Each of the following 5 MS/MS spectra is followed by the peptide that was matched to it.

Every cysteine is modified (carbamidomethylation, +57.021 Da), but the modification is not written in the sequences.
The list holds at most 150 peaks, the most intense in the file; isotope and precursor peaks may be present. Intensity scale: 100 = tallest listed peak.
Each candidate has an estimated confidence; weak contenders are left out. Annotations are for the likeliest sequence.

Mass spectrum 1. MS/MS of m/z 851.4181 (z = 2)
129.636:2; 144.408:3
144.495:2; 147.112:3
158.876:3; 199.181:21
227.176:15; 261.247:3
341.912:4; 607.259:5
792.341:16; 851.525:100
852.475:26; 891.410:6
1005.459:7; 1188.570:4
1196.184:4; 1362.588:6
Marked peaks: [(199.18, "a2"), (792.34, "y7"), (227.18, "b2"), (1005.46, "y9"), (1362.59, "y13"), (891.41, "y8"), (607.26, "y5"), (147.11, "y1")]
Proposed sequence: LLLDNGANVNAEDSEK - good, 90%
Order taken from the database: D4-A7, N10-A11, E12-E15

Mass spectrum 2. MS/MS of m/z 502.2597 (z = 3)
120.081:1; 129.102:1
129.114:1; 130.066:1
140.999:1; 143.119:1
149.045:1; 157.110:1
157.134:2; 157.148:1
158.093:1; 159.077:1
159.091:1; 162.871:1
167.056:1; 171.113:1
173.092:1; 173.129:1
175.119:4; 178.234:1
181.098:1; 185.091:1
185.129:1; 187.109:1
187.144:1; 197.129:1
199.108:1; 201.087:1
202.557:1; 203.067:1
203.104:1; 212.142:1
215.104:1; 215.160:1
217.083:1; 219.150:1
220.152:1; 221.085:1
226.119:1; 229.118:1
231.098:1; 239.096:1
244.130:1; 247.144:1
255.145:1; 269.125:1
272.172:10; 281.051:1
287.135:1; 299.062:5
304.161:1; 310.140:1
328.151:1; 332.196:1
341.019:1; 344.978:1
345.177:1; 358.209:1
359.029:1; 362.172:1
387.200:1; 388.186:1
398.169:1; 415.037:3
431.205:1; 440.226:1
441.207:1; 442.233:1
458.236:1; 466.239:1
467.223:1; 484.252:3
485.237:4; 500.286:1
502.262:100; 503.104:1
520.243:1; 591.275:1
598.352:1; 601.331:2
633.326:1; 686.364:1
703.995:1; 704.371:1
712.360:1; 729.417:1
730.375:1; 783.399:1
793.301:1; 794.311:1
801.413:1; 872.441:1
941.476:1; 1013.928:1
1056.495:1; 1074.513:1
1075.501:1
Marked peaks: [(502.26, "precursor^3"), (175.12, "y1"), (440.23, "y7^2"), (287.14, "y2-NH3"), (304.16, "y2"), (158.09, "y1-NH3"), (467.22, "y3"), (398.17, "b4-H2O"), (520.24, "y4-H2O"), (157.11, "y1-H2O"), (159.08, "b2"), (129.11, "imm. R")]
Proposed sequence: TGEQLPIEVAYER - good, 90%
Order taken from the database: T1-G2, E3-P6, I7-A10

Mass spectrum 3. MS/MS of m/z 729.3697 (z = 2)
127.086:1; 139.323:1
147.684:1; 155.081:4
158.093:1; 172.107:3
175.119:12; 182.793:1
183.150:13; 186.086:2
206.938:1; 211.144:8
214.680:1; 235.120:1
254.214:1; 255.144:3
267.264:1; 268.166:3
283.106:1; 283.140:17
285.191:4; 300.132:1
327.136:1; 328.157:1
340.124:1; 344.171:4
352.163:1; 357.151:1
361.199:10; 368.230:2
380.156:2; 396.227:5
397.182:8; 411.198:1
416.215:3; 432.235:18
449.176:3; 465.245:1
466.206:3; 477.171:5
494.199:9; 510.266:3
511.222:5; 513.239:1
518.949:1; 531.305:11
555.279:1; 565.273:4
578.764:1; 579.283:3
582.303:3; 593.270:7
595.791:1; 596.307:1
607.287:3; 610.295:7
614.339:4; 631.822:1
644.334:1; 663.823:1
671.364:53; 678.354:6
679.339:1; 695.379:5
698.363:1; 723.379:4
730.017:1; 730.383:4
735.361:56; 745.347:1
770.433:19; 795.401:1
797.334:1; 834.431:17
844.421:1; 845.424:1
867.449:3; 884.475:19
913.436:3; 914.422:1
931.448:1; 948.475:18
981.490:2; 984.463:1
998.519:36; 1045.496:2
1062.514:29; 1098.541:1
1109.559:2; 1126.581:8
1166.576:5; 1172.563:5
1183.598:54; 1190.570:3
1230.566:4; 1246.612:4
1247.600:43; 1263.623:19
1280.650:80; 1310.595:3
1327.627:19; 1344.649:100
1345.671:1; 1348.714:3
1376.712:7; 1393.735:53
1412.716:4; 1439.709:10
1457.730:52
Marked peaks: [(1344.65, "y12"), (1280.65, "y12-CH4SO"), (735.36, "y6"), (1183.60, "y11-CH4SO"), (671.36, "y6-CH4SO"), (1457.73, "precursor"), (1247.60, "y11"), (998.52, "y9-CH4SO"), (1062.51, "y9"), (884.48, "y8-CH4SO"), (770.43, "y7-CH4SO"), (1327.63, "y12-NH3"), (948.48, "y8"), (432.24, "y3"), (283.14, "internal PGQ"), (834.43, "y7"), (183.15, "a2"), (175.12, "y1"), (531.31, "y4"), (361.20, "y2"), (397.18, "internal PGQN"), (1126.58, "y10-CH4SO"), (211.14, "b2"), (610.30, "internal PGQNNV"), (396.23, "b4"), (695.38, "a7"), (723.38, "b7"), (614.34, "y5-CH4SO"), (344.17, "y2-NH3"), (1230.57, "y11-NH3"), (510.27, "b5"), (268.17, "b3"), (1190.57, "y10"), (607.29, "b6-NH3"), (368.23, "a4"), (1045.50, "y9-NH3"), (595.79, "y10^2"), (931.45, "y8-NH3"), (300.13, "internal GQN"), (357.15, "internal QNN"), (158.09, "y1-NH3")]
Proposed sequence: LPGQNNVGM[Oxidation]VAWR - firm, 99%
Order taken from the database: G8-M9

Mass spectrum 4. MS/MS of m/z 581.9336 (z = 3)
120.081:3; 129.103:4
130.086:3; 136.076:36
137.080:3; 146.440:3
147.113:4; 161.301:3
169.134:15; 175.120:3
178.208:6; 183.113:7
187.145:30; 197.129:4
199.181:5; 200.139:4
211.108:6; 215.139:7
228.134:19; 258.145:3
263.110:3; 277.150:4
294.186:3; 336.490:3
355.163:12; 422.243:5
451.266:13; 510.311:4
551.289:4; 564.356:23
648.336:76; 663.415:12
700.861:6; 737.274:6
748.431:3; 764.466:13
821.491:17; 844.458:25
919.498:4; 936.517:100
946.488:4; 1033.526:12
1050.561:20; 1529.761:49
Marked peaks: [(648.34, "y5"), (136.08, "imm. Y"), (844.46, "y7"), (355.16, "internal PEQ"), (737.27, "b7"), (422.24, "y3"), (551.29, "y4"), (147.11, "y1"), (277.15, "y2-NH3"), (129.10, "y1-H2O"), (294.19, "y2"), (120.08, "imm. F"), (137.08, "imm. Y iso1"), (130.09, "y1-NH3")]
Proposed sequence: SNGDYAEYPVPEQFK - firm, 99%
Order taken from the database: S1-E7, P9-V10

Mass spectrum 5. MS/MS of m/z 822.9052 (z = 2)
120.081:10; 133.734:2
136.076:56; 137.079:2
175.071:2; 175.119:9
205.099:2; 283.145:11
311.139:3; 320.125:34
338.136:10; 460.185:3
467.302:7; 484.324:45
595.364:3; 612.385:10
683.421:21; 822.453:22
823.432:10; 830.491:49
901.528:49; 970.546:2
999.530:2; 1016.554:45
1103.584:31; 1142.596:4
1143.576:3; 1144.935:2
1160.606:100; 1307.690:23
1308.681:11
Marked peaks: [(1160.61, "y11"), (136.08, "imm. Y"), (484.32, "y4"), (320.13, "b3-H2O"), (283.15, "internal YF-CO"), (120.08, "imm. F"), (338.14, "b3"), (175.12, "y1"), (467.30, "y4-NH3"), (1142.60, "y11-H2O"), (311.14, "internal YF"), (1143.58, "y11-NH3"), (175.07, "b2"), (137.08, "imm. Y iso1")]
Proposed sequence: SSYFASNAFDAPVLR - good, 90%
Order taken from the database: A5-A11, P12-L14

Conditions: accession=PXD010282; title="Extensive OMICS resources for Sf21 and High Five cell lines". The study covers Spodoptera frugiperda and Trichoplusia ni. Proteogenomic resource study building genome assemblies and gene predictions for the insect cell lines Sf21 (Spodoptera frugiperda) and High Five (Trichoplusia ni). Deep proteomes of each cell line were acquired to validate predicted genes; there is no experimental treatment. The protease used was trypsin. Processing: isotope clusters collapsed and converted to charge 1; other peaks left as measured.